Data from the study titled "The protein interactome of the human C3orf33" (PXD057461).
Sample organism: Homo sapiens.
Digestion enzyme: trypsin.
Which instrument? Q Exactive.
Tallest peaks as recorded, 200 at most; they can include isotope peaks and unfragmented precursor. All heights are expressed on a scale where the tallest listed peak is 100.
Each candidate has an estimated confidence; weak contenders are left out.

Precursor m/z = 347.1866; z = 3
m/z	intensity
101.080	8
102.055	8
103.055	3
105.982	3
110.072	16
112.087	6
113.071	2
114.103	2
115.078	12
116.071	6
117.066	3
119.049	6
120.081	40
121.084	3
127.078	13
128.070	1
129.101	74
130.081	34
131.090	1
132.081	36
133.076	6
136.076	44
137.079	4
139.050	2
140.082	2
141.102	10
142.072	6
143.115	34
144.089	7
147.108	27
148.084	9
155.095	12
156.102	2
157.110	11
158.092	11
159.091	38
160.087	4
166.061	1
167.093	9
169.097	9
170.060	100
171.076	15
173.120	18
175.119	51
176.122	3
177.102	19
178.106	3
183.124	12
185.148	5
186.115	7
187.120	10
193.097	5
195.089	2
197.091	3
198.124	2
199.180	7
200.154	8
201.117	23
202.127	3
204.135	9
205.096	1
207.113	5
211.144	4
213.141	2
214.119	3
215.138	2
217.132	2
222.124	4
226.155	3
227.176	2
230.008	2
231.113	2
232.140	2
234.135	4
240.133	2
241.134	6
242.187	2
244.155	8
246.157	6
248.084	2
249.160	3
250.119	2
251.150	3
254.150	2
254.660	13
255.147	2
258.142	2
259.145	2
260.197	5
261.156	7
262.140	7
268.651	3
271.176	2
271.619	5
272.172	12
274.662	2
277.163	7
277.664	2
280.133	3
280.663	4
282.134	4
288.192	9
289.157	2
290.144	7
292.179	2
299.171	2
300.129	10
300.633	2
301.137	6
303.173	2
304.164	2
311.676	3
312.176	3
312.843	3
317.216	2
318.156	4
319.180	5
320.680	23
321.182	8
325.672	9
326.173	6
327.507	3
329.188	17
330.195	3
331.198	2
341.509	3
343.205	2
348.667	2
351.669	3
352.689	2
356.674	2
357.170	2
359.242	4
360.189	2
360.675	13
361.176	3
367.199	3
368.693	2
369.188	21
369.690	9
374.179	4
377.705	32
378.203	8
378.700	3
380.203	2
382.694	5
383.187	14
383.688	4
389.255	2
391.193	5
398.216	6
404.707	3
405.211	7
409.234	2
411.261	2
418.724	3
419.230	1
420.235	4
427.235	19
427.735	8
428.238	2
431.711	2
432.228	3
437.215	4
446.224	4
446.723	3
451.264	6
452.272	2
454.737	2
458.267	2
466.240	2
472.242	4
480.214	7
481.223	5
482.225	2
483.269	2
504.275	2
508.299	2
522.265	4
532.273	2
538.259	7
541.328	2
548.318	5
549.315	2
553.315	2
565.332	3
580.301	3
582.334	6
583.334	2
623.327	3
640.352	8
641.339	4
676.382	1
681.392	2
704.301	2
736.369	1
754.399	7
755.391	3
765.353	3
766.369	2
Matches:
1. WVNSH[Carbamidomethyl]LAR, probability 0.90
Mods: carbamidomethylation on H5
Formula: C46H70N16O12
Monoisotopic mass: 1038.5359 Da
Backbone bonds with an ion: 7 of 7
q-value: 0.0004
Measured neutral mass: 1038.538 Da
Residues the ladder does not order: none
Labelled peaks: 110.072 immonium H, 112.087 immonium R-NH3, 157.110 y1-H2O, 158.092 y1-NH3, 159.091 immonium W, 175.119 y1, 176.122 y1 iso1, 246.157 y2, 268.651 y4-NH3²⁺, 277.163 y4²⁺, 277.664 y4²⁺ iso1, 311.676 y5-H2O²⁺, 320.680 y5²⁺, 321.182 y5²⁺ iso1, 341.509 parent-NH3³⁺, 359.242 y3, 368.693 y6-H2O²⁺, 369.188 y6-NH3²⁺, 369.690 y6-NH3²⁺ iso1, 377.705 y6²⁺, 378.203 y6²⁺ iso1, 418.724 y7-NH3²⁺, 419.230 y7-NH3²⁺ iso1, 427.235 y7²⁺, 427.735 y7²⁺ iso1, 428.238 y7²⁺ iso2, 466.240 int(SH[Carbamidomethyl]LA), 553.315 y4, 623.327 y5-NH3, 640.352 y5, 754.399 y6